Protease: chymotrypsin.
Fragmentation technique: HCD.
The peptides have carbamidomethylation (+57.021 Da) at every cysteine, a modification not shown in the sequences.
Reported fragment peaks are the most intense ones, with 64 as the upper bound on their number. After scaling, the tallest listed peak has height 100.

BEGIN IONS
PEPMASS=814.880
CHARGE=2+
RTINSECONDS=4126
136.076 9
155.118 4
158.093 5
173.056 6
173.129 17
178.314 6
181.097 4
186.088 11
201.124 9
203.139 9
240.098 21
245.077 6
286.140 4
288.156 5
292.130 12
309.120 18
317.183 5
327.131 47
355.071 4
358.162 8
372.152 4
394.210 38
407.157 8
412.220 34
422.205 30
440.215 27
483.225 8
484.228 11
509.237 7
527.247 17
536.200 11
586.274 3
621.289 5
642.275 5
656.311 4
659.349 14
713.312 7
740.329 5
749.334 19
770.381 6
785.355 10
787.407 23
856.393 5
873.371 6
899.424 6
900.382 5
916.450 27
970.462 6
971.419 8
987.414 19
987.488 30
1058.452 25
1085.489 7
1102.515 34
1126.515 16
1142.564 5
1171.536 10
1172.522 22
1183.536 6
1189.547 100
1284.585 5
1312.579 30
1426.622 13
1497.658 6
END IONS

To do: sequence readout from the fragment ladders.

Precursor m/z = 814.880, charge = 2+, neutral mass = 1627.745 Da.

y series (read from the C-terminus; start 19.018, water plus a proton):
y2 203.139: +184.121 = possibly A + L/I (order not shown)
y3 317.183: +114.044 = N
y(n) 659.349: +342.166 = possibly R + W (order not shown)
y(n) 787.407: +128.058 = Q
y(n) 916.450: +129.043 = E
y(n) 987.488: +71.038 = A
y(n) 1102.515: +115.027 = D
y(n) 1189.547: +87.032 = S
The gap from the last y ion to the whole peptide (MH+) is 439.21, which corresponds to residues not identified by this step

b-ion series, N-terminus onward, starting at 1.007 (a proton):
b(n) 240.098: +239.091 = residues not identified by this step
b(n) 327.131: +87.033 = S
b(n) 440.215: +113.084 = L/I
b(n) 527.247: +87.032 = S
b(n) 642.275: +115.028 = D
b(n) 713.312: +71.037 = A
b(n) 1126.515: +413.203 = residues not identified by this step
b(n) 1183.536: +57.021 = G
b(n) 1312.579: +129.043 = E
b(n) 1426.622: +114.043 = N
b(n) 1497.658: +71.036 = A
From the final b ion to the full peptide (MH+, water subtracted): 113.08 = L/I

The complement of y 659.349 lies 156.10 from b 1126.515: R

What the steps support is (239.091 Da)SLSDAEQRGENAL; they leave the rest open. L is written for L/I.

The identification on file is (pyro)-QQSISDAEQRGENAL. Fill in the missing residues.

239.091: (pyro)-QQ, 239.091 by calculation
Its calculated mass is 1627.744 Da, and the precursor gives 1627.745.

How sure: 99%
Fragment ions:
1189.547: y11
327.131: b3
394.210: y7(2+)
412.220: a4
1102.515: y10
987.488: y9
1312.579: b12
422.205: b4-H2O
440.215: b4
916.450: y8
787.407: y7
1172.522: y11-NH3
240.098: b2
749.334: b14(2+)
309.120: b3-H2O
173.129: int(SI-CO)
527.247: b5
1126.515: b10
659.349: y6
1426.622: b13
186.088: int(NA)
1171.536: y11-H2O
203.139: y2
201.124: int(SI)
1085.489: y10-NH3
713.312: b7
509.237: b5-H2O
770.381: y7-NH3
1183.536: b11
1497.658: b14
970.462: y9-NH3
899.424: y8-NH3
642.275: b6
158.093: int(NA-CO)
740.329: b14-H2O(2+)
317.183: y3
288.156: int(SIS)
1284.585: a12
372.152: int(GENA)
586.274: y11-H2O(2+)